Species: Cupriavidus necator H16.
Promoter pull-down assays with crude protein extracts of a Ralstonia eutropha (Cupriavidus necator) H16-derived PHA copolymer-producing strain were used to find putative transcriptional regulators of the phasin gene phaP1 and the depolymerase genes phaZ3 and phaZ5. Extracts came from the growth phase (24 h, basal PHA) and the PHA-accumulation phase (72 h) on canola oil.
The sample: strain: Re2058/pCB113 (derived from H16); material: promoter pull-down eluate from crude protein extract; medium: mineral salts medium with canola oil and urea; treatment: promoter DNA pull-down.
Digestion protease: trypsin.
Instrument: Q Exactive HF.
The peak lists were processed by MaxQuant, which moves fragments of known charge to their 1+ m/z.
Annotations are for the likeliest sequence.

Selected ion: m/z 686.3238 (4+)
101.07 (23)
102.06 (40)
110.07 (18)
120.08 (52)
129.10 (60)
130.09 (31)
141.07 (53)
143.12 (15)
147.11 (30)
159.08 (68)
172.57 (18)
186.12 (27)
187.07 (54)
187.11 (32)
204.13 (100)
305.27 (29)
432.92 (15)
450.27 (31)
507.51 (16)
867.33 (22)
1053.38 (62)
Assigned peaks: 147.11 (y1) | 204.13 (y2) | 450.27 (y4) | 187.07 (b2) | 867.33 (b10) | 1053.38 (b12) | 129.10 (y1-H2O) | 130.09 (y1-NH3) | 186.12 (y2-H2O) | 187.11 (y2-NH3) | 159.08 (a2) | 101.07 (immonium Q) | 102.06 (immonium E) | 110.07 (immonium H) | 120.08 (immonium F)
Assignment: GEAGEHGDGGADVAAQNGDRVTLDFVGK 0.60
Neutral mass: 2741.266 Da